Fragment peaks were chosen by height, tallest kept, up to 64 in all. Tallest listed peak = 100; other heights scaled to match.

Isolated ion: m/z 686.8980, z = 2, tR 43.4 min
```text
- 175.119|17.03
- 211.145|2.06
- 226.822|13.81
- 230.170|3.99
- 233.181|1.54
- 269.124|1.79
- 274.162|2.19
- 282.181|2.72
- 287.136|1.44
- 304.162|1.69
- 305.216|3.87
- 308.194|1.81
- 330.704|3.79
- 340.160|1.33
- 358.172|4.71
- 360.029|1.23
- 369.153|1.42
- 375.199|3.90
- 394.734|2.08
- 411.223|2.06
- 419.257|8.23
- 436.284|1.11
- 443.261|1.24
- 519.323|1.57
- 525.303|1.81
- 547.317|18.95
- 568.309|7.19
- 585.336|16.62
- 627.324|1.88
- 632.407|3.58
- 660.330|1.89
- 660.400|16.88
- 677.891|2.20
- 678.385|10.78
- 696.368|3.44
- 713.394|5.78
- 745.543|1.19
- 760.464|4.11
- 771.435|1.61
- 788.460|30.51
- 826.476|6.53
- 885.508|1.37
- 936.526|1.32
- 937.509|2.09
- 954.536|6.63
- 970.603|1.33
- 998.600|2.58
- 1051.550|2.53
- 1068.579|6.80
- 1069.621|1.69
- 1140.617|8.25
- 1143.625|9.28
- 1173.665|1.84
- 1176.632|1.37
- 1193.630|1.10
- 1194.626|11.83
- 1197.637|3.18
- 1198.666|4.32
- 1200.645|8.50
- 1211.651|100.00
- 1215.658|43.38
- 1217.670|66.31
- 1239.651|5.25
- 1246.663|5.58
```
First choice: (+304.21)-NQIQPIAER
Estimated probability: 0.99
Runners-up: none found
Theoretical neutral mass: 1371.7795 Da
Mass error: +1.4 ppm
Share of listed intensity explained: 38%
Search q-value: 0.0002
Measured neutral mass: 1371.781 Da
Order taken from the database: none
Explained peaks:
```text
- 175.119|17.03 [y1]
- 211.145|2.06 [n/a]
- 226.822|13.81 [n/a]
- 230.170|3.99 [n/a]
- 233.181|1.54 [n/a]
- 269.124|1.79 [n/a]
- 274.162|2.19 [n/a]
- 282.181|2.72 [int. PIA]
- 287.136|1.44 [y2-NH3]
- 304.162|1.69 [y2]
- 305.216|3.87 [cleaved tag]
- 308.194|1.81 [n/a]
- 330.704|3.79 [n/a]
- 340.160|1.33 [n/a]
- 358.172|4.71 [y3-NH3]
- 360.029|1.23 [n/a]
- 369.153|1.42 [n/a]
- 375.199|3.90 [y3]
- 394.734|2.08 [n/a]
- 411.223|2.06 [int. PIAE]
- 419.257|8.23 [b1]
- 436.284|1.11 [n/a]
- 443.261|1.24 [n/a]
- 519.323|1.57 [a2]
- 525.303|1.81 [n/a]
- 547.317|18.95 [b2]
- 568.309|7.19 [y5-NH3]
- 585.336|16.62 [y5]
- 627.324|1.88 [n/a]
- 632.407|3.58 [a3]
- 660.330|1.89 [n/a]
- 660.400|16.88 [b3]
- 677.891|2.20 [precursor-H2O²⁺]
- 678.385|10.78 [precursor-NH3²⁺]
- 696.368|3.44 [y6-NH3]
- 713.394|5.78 [y6]
- 745.543|1.19 [n/a]
- 760.464|4.11 [a4]
- 771.435|1.61 [b4-NH3]
- 788.460|30.51 [b4]
- 826.476|6.53 [y7]
- 885.508|1.37 [b5]
- 936.526|1.32 [y8-H2O]
- 937.509|2.09 [y8-NH3]
- 954.536|6.63 [y8]
- 970.603|1.33 [a6]
- 998.600|2.58 [b6]
- 1051.550|2.53 [n/a]
- 1068.579|6.80 [n/a]
- 1069.621|1.69 [n/a]
- 1140.617|8.25 [n/a]
- 1143.625|9.28 [n/a]
- 1173.665|1.84 [n/a]
- 1176.632|1.37 [n/a]
- 1193.630|1.10 [n/a]
- 1194.626|11.83 [n/a]
- 1197.637|3.18 [n/a]
- 1198.666|4.32 [b8]
- 1200.645|8.50 [n/a]
- 1211.651|100.00 [n/a]
- 1215.658|43.38 [n/a]
- 1217.670|66.31 [n/a]
- 1239.651|5.25 [n/a]
- 1246.663|5.58 [n/a]
```

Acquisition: The sample was digested using trypsin. Acquired on Orbitrap Fusion Lumos.